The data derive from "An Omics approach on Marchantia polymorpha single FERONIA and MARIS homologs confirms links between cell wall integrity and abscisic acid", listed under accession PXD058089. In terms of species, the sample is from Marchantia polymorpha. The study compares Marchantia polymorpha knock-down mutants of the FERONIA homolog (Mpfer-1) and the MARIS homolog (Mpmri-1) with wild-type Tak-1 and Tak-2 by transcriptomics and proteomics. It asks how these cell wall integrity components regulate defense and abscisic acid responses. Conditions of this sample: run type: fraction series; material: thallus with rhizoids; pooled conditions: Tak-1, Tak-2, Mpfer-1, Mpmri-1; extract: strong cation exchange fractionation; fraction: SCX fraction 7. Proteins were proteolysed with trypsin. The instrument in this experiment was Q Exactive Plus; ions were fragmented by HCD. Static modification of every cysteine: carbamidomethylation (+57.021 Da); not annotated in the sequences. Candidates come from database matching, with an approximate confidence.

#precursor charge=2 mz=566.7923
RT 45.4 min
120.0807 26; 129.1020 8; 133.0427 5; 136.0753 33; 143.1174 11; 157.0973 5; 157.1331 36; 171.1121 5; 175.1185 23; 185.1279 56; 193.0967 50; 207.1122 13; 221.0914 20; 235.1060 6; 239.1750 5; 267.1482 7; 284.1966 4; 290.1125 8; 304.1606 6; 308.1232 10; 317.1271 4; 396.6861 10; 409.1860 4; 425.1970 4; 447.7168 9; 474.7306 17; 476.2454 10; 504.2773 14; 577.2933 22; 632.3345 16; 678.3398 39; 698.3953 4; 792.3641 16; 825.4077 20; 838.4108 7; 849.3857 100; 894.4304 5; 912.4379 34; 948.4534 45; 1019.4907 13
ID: LAVGCQSLER
Probability correct: 0.99
Modified residues: only the fixed ones; Precursor error: -0.5 ppm; Cleavages seen: 8 of 9; Protein match: F-box domain-containing protein (AXG93_638s1020, A0A176W505); Residues: 531-540; Protein's organism: Marchantia polymorpha; Order not fixed by the main ion series: S7-L8
Peak assignments: 175.12 -> y1 | 304.16 -> y2 | 504.28 -> y4 | 632.33 -> y5 | 792.36 -> y6 | 396.69 -> y6++ | 849.39 -> y7 | 425.20 -> y7++ | 948.45 -> y8 | 474.73 -> y8++ | 1019.49 -> y9 | 185.13 -> b2 | 284.20 -> b3 | 157.13 -> a2 | 129.10 -> int(VG-CO) | 143.12 -> int(AV-CO) | 157.10 -> int(VG) | 171.11 -> int(AV) | 317.13 -> int(VGC) | 133.04 -> C(cam) immonium